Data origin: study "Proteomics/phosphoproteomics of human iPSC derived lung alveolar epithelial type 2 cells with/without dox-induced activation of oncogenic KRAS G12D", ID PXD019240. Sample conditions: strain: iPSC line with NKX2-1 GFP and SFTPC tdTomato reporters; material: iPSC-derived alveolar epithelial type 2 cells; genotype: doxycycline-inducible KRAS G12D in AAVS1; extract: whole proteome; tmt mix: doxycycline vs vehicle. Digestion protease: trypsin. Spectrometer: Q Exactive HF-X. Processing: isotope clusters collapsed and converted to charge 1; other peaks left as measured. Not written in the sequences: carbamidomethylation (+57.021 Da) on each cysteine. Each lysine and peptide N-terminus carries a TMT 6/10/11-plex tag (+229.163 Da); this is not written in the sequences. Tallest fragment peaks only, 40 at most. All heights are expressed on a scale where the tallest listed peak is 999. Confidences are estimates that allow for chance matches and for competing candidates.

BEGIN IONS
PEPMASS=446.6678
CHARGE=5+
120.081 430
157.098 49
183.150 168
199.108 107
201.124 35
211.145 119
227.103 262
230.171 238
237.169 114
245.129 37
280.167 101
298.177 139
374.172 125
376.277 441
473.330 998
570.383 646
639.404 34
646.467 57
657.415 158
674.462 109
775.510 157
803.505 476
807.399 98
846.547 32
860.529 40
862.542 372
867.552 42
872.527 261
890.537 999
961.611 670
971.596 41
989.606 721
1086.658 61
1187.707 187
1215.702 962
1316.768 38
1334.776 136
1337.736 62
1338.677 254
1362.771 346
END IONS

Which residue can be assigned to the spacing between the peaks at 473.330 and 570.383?
A residue mass of 97.053, that of proline (P), matches the observed gap of 97.053.

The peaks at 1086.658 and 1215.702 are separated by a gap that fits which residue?
Measured gap 129.044 versus residue mass 129.043: a match to glutamate (E).

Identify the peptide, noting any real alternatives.
  SKESVPEFPLSPPK | secure

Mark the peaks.
y1 at 376.277, y2 at 473.330, y2^2 at 237.169, y3 at 570.383, y4 at 657.415, y6 at 867.552, b2 at 674.462, b3 at 803.505, b4 at 890.537, b5 at 989.606, b6 at 1086.658, b7 at 1215.702, b8 at 1362.771, y4-18 at 639.404, b4-18 at 872.527, b5-18 at 971.596, a2 at 646.467, a3 at 775.510, a4 at 862.542, a5 at 961.611, a7 at 1187.707, a8 at 1334.776, internal PL-28 at 183.150, internal PE-28 at 199.108, internal LS at 201.124, internal PL at 211.145, internal PE at 227.103, internal FP at 245.129, internal PLS-18 at 280.167, internal PLS at 298.177, internal PEF at 374.172, imm. F at 120.081, cleaved tag at 230.171

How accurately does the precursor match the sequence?
The m/z calculates to 446.6678, so the error is +0.1 ppm.

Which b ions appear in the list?
b2, b3, b4, b5, b6, b7 and b8.

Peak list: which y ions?
y1, y2, y3, y4 and y6.

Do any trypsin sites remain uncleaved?
missed=1; after K2.